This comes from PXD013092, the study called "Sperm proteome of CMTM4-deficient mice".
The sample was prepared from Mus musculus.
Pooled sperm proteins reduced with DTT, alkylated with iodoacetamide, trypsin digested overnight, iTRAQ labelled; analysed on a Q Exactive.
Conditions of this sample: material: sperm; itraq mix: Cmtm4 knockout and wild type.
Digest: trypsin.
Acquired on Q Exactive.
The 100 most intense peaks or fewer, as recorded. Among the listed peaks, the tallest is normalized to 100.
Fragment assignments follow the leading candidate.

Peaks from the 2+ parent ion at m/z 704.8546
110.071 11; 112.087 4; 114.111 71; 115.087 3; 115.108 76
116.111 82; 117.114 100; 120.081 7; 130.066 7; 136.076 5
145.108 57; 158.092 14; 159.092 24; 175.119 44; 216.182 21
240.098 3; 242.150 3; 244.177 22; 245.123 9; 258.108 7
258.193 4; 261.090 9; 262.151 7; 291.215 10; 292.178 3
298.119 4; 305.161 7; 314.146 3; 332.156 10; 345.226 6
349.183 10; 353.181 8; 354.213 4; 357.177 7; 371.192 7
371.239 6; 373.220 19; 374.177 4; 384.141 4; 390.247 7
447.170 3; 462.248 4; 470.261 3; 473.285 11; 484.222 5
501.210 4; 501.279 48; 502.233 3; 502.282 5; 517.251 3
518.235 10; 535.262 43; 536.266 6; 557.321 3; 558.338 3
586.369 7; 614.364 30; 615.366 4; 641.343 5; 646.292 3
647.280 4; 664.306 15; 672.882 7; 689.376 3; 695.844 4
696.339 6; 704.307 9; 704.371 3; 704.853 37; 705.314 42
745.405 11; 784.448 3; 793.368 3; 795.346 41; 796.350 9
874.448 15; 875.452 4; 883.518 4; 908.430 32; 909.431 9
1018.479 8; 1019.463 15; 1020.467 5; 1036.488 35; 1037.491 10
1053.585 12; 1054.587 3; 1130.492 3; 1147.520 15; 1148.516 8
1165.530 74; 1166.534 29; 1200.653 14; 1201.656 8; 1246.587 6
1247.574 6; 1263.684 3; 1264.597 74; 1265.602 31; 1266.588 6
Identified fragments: 117.114 = tag reporter | 116.111 = tag reporter | 115.108 = tag reporter | 1165.530 = y9 | 114.111 = tag reporter | 145.108 = whole tag | 501.279 = b3 | 175.119 = y1 | 535.262 = y4 | 795.346 = y6 | 704.853 = prec(2+) | 1036.488 = y8 | 908.430 = y7 | 614.364 = b4 | 1166.534 = y9 iso1 | 159.092 = W immonium | 244.177 = b1 | 216.182 = a1 | 373.220 = b2 | 874.448 = b6 | 1019.463 = y8-NH3 | 1147.520 = y9-H2O | 664.306 = y5 | 158.092 = y1-NH3 | 745.405 = b5 | 473.285 = a3 | 349.183 = y3 | 1037.491 = y8 iso1 | 332.156 = y3-NH3 | 518.235 = y4-NH3 | 245.123 = y2-NH3 | 909.431 = y7 iso1 | 796.350 = y6 iso1 | 261.090 = internal ME | 353.181 = internal EQL-H2O | 1148.516 = y9-H2O iso1 | 1018.479 = y8-H2O | 586.369 = a4 | 371.192 = internal EQL | 262.151 = y2 | 258.108 = internal EQ | 536.266 = y4 iso1 | 696.339 = prec-NH3(2+) | 345.226 = a2 | 1020.467 = y8-NH3 iso1 | 502.282 = b3 iso1 | 615.366 = b4 iso1 | 875.452 = b6 iso1 | 374.177 = internal LME | 112.087 = R-NH3 immonium | 695.844 = prec-H2O(2+) | 647.280 = y5-NH3 | 240.098 = internal EQ-H2O | 517.251 = y4-H2O | 502.233 = internal EQLM | 447.170 = internal MEW | 242.150 = internal QL | 646.292 = y5-H2O
Possible sequences:
1. [iTRAQ4plex]-VEQLMEWSSR | 0.99
Elemental formula: C58[13C]3H97N16[15N]O19S; Precursor mass error: +0.6 ppm; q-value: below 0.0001; Protein match: Dolichyl-diphosphooligosaccharide--protein glycosyltransferase subunit TUSC3 (Tusc3, Q8BTV1); Neutral mass: 1407.695 Da; Order taken from the database: none